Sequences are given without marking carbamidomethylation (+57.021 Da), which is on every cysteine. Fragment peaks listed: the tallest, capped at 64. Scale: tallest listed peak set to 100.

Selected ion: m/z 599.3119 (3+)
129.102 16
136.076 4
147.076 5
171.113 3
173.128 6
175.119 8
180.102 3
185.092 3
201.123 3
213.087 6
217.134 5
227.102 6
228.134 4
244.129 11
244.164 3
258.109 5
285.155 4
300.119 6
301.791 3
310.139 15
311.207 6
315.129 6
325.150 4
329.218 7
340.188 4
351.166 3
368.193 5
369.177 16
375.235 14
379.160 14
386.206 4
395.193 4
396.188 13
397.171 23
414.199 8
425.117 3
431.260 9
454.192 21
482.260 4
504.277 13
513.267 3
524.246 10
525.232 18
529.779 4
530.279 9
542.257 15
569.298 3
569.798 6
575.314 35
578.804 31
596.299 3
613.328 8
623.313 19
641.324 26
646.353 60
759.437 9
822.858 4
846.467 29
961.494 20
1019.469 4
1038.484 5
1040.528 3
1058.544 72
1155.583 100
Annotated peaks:
175.119  y1
375.235  y3
504.277  y4
575.314  y5
646.353  y6
759.437  y7
846.467  y8
961.494  y9
1058.544  y10
529.779  y10²⁺
258.109  b2
315.129  b3
414.199  b4
542.257  b6
641.324  b7
244.129  y4-NH3²⁺
1040.528  y10-H2O
569.298  y11-H2O²⁺
396.188  b4-H2O
397.171  b4-NH3
454.192  b5-NH3
524.246  b6-H2O
525.232  b6-NH3
623.313  b7-H2O
1019.469  b11-H2O
386.206  a4
613.328  a7
171.113  internal AV
173.128  internal SL-CO
185.092  internal PD-CO
201.123  internal SL
213.087  internal PD
228.134  internal VGA
285.155  internal GVGA
300.119  internal PDS
310.139  internal PPD
Candidate peptides: {"QEGVGAVPPDSLAAESIR": "99%"}
Monoisotopic mass: 1794.9112 Da
Precursor mass error: +1.5 ppm
Backbone bonds with an ion: 14 of 17
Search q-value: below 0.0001
Protein: Uncharacterized protein (SMACR_06294, A0A8S9A3K9)
Residues: 14-31
Species: Sordaria macrospora
Order not shown by the fragments: Q1-E2, G5-A6, S16-I17

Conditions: The sample is from Sordaria macrospora. Sample details: strain: R19027 (wild type); genotype: wild type; genome: PRJNA391581; material: mycelium; time: 7 days; medium: BMM liquid medium; method: trypsin digestion, pH 8. Digestion was done with trypsin.